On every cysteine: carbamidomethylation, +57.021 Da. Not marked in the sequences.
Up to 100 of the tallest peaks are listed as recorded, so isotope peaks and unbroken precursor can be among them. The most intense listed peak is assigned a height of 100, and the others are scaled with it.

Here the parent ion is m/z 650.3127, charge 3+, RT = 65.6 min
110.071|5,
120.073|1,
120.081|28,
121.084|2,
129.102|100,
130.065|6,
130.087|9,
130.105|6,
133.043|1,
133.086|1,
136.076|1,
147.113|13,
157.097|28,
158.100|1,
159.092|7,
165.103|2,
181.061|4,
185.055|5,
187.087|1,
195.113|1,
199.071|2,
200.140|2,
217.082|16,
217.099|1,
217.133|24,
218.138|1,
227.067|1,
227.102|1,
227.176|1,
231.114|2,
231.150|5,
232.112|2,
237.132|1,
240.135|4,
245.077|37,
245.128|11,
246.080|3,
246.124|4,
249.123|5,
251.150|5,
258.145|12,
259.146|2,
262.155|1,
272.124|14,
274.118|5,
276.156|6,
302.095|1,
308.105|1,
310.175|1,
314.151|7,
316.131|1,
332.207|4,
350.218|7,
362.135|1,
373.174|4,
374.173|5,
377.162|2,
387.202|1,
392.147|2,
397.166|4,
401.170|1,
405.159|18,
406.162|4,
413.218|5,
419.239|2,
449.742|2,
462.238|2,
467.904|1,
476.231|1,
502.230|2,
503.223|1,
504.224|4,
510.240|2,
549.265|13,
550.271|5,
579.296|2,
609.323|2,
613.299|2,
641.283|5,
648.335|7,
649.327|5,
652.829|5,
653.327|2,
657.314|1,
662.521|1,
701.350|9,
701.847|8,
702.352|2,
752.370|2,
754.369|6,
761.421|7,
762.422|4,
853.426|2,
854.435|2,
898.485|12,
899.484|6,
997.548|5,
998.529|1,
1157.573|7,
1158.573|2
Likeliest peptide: GVDEFPFCVHLVSWEK (prob. 99%)
Mass error: -1.4 ppm
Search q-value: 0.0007
Measured neutral mass: 1947.916 Da
Order not shown by the fragments: G1-V2
Peak identities: 110.071 -> immonium H; 120.081 -> immonium F; 121.084 -> immonium F isotope; 129.102 -> a2; 130.087 -> y1-NH3; 130.105 -> a2 isotope; 133.043 -> immonium C(cam); 147.113 -> y1; 157.097 -> b2; 158.100 -> b2 isotope; 159.092 -> immonium W; 217.082 -> int DE-CO; 217.133 -> int FP-CO; 218.138 -> int FP-CO isotope; 227.067 -> int DE-H2O; 237.132 -> int VH; 245.077 -> int DE; 245.128 -> int FP; 246.080 -> int DE isotope; 246.124 -> int SW-CO; 251.150 -> int HL; 258.145 -> y2-H2O; 259.146 -> y2-H2O isotope; 272.124 -> b3; 274.118 -> int SW; 276.156 -> y2; 308.105 -> int FC; 316.131 -> int WE; 350.218 -> int VHL; 373.174 -> a4; 374.173 -> int EFP; 392.147 -> int DEF; 397.166 -> int CVH; 401.170 -> b4; 405.159 -> int PFC; 406.162 -> int PFC isotope; 449.742 -> y7 2+; 462.238 -> y3; 502.230 -> int VSWE; 504.224 -> int PFCV; 549.265 -> y4; 550.271 -> y4 isotope; 579.296 -> y9 2+; 641.283 -> int PFCVH; 648.335 -> y5; 652.829 -> y10 2+; 653.327 -> y10 2+ isotope; 701.350 -> y11 2+; 701.847 -> y11 2+ isotope; 702.352 -> y11 2+ 2nd isotope; 754.369 -> int PFCVHL; 761.421 -> y6; 762.422 -> y6 isotope; 898.485 -> y7; 899.484 -> y7 isotope; 997.548 -> y8; 1157.573 -> y9; 1158.573 -> y9 isotope

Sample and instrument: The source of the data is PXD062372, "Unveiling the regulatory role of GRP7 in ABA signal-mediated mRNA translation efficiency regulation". Species sampled: Arabidopsis thaliana. The study examines how abscisic acid signalling regulates mRNA translation efficiency in Arabidopsis through the RNA-binding proteins GRP7 and GRP8. In this proteomics part, FLAG-tagged ribosomal protein eL18 was immunoprecipitated from transgenic seedlings to identify ribosome-associated proteins, with wild-type Col-0 seedlings as the negative control. Sample details: material: seedlings, 3 days old; strain: Col-0; genotype: pACTIN2::FLAG-eL18y transgenic; extract: anti-FLAG immunoprecipitate; method: in-gel digest, nanoLC-MS/MS Q Exactive. Digestion: trypsin. Fragmentation method: HCD.